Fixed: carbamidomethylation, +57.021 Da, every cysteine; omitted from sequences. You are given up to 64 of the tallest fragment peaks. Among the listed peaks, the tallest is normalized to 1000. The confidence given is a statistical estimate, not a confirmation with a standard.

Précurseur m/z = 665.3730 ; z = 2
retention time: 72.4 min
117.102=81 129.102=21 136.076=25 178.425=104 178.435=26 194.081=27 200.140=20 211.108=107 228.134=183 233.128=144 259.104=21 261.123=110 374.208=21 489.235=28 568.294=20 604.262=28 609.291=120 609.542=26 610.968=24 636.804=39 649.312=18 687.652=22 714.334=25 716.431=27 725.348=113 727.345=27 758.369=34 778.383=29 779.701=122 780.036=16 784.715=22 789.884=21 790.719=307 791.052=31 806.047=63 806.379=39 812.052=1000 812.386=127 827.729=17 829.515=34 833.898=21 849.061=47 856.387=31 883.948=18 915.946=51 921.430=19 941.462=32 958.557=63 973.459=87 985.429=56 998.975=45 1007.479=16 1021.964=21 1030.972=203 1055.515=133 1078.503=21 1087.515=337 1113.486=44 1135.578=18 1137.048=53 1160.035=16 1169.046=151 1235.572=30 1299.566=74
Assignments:
  716.43 y7
  829.52 y8 +L
  958.56 y9 +E
  259.10 b2 +(carb)-NT
  129.10 y1-H2O
Hits: {"(carb)-NTLELSNGVIVK": 0.40}

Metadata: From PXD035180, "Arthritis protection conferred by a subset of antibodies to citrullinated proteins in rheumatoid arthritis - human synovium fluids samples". The biological source of the sample is Homo sapiens. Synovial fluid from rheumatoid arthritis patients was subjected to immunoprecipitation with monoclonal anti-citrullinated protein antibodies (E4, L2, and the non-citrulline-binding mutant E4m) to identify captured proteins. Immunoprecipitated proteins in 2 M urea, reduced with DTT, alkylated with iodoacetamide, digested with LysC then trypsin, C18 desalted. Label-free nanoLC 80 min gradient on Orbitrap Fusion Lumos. Sample details: material: synovial fluid, immunoprecipitated; clinical group: rheumatoid arthritis. Digestion: trypsin. Instrument used: Orbitrap Fusion Lumos. Fragmentation used: HCD.